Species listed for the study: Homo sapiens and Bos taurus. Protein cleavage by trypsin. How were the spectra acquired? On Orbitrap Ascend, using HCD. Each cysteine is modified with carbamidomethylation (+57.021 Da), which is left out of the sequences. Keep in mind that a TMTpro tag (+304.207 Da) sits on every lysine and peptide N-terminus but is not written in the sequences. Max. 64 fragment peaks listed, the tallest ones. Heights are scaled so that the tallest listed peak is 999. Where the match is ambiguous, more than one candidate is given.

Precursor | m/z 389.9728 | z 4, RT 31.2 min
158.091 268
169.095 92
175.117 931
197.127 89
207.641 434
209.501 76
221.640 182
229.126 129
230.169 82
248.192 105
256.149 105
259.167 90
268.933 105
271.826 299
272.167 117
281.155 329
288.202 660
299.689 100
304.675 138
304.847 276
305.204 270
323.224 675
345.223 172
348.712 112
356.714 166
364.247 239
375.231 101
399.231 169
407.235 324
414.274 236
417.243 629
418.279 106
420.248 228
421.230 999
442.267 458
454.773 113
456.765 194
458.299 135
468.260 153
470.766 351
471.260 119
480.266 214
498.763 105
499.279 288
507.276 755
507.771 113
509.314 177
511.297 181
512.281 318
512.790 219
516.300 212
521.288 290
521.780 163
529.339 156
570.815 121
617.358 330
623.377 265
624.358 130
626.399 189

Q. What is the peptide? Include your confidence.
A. HRNEVTVELR
Estimated probability: 99%

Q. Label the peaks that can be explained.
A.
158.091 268 y1-17
169.095 92 n/a
175.117 931 y1
197.127 89 n/a
207.641 434 n/a
209.501 76 n/a
221.640 182 b1^2
229.126 129 n/a
230.169 82 n/a
248.192 105 n/a
256.149 105 n/a
259.167 90 n/a
268.933 105 n/a
271.826 299 n/a
272.167 117 n/a
281.155 329 b4^3
288.202 660 y2
299.689 100 b2^2
304.675 138 n/a
304.847 276 n/a
305.204 270 n/a
323.224 675 n/a
345.223 172 n/a
348.712 112 n/a
356.714 166 b3^2
364.247 239 n/a
375.231 101 n/a
399.231 169 y3-18
407.235 324 n/a
414.274 236 a1
417.243 629 y3
418.279 106 n/a
420.248 228 n/a
421.230 999 b4^2
442.267 458 b1
454.773 113 n/a
456.765 194 n/a
458.299 135 n/a
468.260 153 n/a
470.766 351 b5^2
471.260 119 y8-18^2
480.266 214 y8^2
498.763 105 n/a
499.279 288 y4-17
507.276 755 n/a
507.771 113 n/a
509.314 177 n/a
511.297 181 n/a
512.281 318 b6-18^2
512.790 219 n/a
516.300 212 n/a
521.288 290 b6^2
521.780 163 n/a
529.339 156 n/a
570.815 121 b7^2
617.358 330 y5
623.377 265 n/a
624.358 130 n/a
626.399 189 n/a

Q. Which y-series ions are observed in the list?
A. y1, y2, y3, y5 and y8.

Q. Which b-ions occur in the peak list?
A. b1, b2, b3, b4, b5, b6 and b7.

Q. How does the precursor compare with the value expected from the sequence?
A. Theory gives m/z 389.9762; the error is then -8.6 ppm.